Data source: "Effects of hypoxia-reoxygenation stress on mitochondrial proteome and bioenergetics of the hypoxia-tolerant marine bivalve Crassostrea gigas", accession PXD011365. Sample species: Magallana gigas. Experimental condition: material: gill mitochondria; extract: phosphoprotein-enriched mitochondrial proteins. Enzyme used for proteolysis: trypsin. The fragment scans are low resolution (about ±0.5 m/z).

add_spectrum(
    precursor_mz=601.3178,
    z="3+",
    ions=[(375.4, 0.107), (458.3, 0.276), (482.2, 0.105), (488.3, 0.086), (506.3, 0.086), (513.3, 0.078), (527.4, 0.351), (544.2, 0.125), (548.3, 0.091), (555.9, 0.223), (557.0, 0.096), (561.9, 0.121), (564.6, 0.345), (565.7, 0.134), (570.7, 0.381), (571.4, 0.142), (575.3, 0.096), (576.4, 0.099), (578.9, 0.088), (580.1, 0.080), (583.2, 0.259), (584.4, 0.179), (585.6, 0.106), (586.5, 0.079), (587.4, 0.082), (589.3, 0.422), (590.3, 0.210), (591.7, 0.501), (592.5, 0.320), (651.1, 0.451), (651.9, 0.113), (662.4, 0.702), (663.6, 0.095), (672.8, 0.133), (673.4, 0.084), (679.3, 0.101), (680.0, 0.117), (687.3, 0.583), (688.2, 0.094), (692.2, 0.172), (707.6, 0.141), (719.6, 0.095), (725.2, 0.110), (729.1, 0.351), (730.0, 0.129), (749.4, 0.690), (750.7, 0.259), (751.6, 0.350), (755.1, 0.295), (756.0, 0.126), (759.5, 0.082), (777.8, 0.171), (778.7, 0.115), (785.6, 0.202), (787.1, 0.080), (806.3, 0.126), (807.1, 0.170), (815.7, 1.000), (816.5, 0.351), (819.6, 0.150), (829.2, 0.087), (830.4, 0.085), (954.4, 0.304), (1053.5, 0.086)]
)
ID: FSSIASVFDVSGFPTIK [90%]
Mods: none; Formula: C85H128N18O25; Error: +1.0 ppm; Explained intensity: 29%; Measured neutral mass: 1800.932 Da; Order not shown by the fragments: F1-A5, S6-V7, G12-F13, P14-K17
Peaks accounted for: [(375.4, "y7 2+"), (458.3, "y4"), (482.2, "y9 2+"), (488.3, "b5-H2O"), (506.3, "b5"), (527.4, "b10 2+"), (555.9, "y10 2+"), (570.7, "b11 2+"), (575.3, "b6-H2O"), (662.4, "y6"), (663.6, "y6 isotope"), (672.8, "b13 2+"), (692.2, "b7"), (749.4, "y7"), (954.4, "b9"), (1053.5, "b10")]